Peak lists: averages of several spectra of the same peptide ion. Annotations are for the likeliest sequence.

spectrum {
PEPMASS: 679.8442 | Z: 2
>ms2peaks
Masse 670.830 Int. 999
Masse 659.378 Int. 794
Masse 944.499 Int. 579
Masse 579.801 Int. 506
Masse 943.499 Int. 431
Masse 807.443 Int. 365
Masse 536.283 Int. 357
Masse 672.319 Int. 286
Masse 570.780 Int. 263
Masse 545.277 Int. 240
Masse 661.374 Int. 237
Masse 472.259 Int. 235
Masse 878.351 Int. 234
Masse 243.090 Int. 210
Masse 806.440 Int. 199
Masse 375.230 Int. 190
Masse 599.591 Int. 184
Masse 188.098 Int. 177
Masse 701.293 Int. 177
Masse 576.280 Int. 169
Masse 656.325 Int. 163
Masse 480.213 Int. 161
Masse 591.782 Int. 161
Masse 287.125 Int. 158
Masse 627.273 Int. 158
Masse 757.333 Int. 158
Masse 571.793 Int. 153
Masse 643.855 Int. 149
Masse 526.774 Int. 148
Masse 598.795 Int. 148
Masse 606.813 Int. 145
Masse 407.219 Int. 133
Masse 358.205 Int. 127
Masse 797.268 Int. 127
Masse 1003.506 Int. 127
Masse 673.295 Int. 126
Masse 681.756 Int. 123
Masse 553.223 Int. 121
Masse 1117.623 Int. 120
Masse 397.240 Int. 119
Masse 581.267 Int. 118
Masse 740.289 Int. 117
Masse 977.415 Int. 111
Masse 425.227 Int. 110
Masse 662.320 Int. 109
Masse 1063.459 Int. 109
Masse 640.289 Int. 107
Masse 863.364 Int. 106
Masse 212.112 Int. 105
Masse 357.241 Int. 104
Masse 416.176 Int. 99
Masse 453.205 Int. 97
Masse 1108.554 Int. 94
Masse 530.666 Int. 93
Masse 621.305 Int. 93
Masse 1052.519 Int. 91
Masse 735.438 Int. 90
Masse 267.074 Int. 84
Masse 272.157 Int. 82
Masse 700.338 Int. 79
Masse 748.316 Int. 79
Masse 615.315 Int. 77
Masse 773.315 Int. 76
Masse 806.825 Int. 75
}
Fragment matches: {"375.23": "y3", "659.38": "y6", "806.44": "y7", "943.50": "y8", "472.26": "y8++", "536.28": "y9++", "579.80": "y10++", "615.32": "y11++", "416.18": "b4", "553.22": "b5", "757.33": "b7", "358.21": "y3-NH3", "570.78": "y10-H2O++", "606.81": "y11-NH3++", "740.29": "b7-NH3", "670.83": "precursor-H2O++"}
Leading candidate: EASQHFGNILSR
Probability: 99%
Order taken from the database: N8-I9, L10-R12

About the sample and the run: Origin (species): Zea mays. Precursors were fragmented using CID.